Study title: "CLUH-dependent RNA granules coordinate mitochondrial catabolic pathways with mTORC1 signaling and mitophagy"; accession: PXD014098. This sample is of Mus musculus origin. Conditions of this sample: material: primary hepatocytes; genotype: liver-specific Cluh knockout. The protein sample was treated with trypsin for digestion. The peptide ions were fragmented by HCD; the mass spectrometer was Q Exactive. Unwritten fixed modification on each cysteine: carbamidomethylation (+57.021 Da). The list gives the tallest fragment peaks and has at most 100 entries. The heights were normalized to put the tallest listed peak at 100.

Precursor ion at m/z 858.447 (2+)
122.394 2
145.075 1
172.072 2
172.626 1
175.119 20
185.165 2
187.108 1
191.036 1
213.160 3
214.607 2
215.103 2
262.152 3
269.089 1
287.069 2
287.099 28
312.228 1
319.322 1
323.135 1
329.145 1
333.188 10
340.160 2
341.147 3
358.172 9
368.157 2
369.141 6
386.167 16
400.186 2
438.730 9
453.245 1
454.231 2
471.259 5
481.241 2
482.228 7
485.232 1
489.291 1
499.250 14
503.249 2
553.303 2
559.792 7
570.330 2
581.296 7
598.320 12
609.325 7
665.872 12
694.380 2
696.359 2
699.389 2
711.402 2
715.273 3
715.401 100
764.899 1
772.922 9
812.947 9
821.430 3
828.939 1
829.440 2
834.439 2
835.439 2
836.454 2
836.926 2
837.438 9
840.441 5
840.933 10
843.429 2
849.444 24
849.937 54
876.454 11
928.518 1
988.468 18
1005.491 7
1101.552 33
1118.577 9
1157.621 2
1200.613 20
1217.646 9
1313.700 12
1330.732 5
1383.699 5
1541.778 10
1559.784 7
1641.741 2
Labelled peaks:
  175.119 y(1) +R
  262.152 y(2) +S
  333.188 y(3) +A
  489.291 y(4) +R
  876.454 y(7) +CNL
  438.730 y(7) 2+
  1005.491 y(8) +E
  503.249 y(8) 2+
  1118.577 y(9) +I
  559.792 y(9) 2+
  1217.646 y(10) +V
  609.325 y(10) 2+
  1330.732 y(11) +L
  665.872 y(11) 2+
  715.401 y(12) 2+ +V
  772.922 y(13) 2+ +D
  172.072 b(2) +GN
  287.099 b(3) +D
  386.167 b(4) +V
  499.250 b(5) +L
  598.320 b(6) +V
  711.402 b(7) +I
  840.441 b(8) +E
  1383.699 b(12)
  1541.778 b(14) +AS
  699.389 y(6)-NH3
  988.468 y(8)-NH3
  1101.552 y(9)-NH3
  1200.613 y(10)-NH3
  1313.700 y(11)-NH3
  821.430 y(14)-NH3 2+
  269.089 b(3)-H2O
  368.157 b(4)-H2O
  369.141 b(4)-NH3
  481.241 b(5)-H2O
  482.228 b(5)-NH3
  581.296 b(6)-NH3
  694.380 b(7)-NH3
  358.172 a(4)
  471.259 a(5)
  570.330 a(6)
  849.444 precursor-H2O 2+
  849.937 precursor-NH3 2+
  185.165 VL-CO internal
  187.108 DV-CO internal
  213.160 VL internal
  215.103 DV internal
  312.228 VLV internal
  329.145 NDV internal
Interpretation: GNDVLVIECNLRASR
Estimated confidence: 99%
Other contenders: nothing close
Modified residues: only the fixed ones
Elemental formula: C70H122N24O24S
Monoisotopic mass: 1714.8785 Da
Protein's organism: Mus musculus
Residues the ladder does not order: G1-N2, C9-L11